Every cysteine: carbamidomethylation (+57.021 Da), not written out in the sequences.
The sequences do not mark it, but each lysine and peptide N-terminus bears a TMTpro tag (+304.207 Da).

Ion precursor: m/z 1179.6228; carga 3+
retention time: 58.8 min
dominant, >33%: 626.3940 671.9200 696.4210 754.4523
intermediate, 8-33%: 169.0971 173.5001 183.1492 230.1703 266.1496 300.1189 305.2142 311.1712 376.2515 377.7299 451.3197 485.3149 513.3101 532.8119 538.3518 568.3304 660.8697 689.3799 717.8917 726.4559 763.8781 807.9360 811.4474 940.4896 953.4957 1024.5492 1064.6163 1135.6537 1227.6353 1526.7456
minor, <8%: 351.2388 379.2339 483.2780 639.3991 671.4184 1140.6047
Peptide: AHLQPGGVAGQGGPTPAPLPSDSSLEDGTSK 99%
Mods: only the fixed ones
Matched intensity: 84%
Cleavages seen: 19 of 30
Protein: G protein regulated inducer of neurite outgrowth 2 (Gprin2, D3ZH78)
Species: Rattus norvegicus
Observed mass: 3535.847 Da
Stretches of unproven order: P5-G7, G10-Q11, P14-L19, P20-D22, S24-L25
Assigned peaks: 754.4523 (b4+); 696.4210 (y4+); 626.3940 (b3+); 513.3101 (b2+); 451.3197 (y1+); 532.8119 (b8++); 811.4474 (y5+); 717.8917 (b13++); 1526.7456 (y12+); 763.8781 (y12++); 376.2515 (b1+); 940.4896 (y6+); 538.3518 (y2+); 1064.6163 (b8+); 300.1189 (int PSD); 807.9360 (b15-H2O++); 689.3799 (b12++); 660.8697 (b11++); 305.2142 (intact tag); 266.1496 (int PAP); 169.0971 (int PA); 1135.6537 (b9+); 726.4559 (a4+); 485.3149 (a2+); 1227.6353 (y9+); 377.7299 (b4++); 568.3304 (b9++); 311.1712 (int PGGV); 379.2339 (int PAPL); 639.3991 (y3+); 483.2780 (b7++); 1140.6047 (y8+)

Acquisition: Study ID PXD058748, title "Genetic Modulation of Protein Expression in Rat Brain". Sampled organism(s): Rattus norvegicus. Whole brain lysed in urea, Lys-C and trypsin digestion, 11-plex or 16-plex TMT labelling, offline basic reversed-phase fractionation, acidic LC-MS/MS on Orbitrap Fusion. Sample conditions: material: whole brain. Proteins were digested with trypsin. Setup: Orbitrap Fusion, HCD.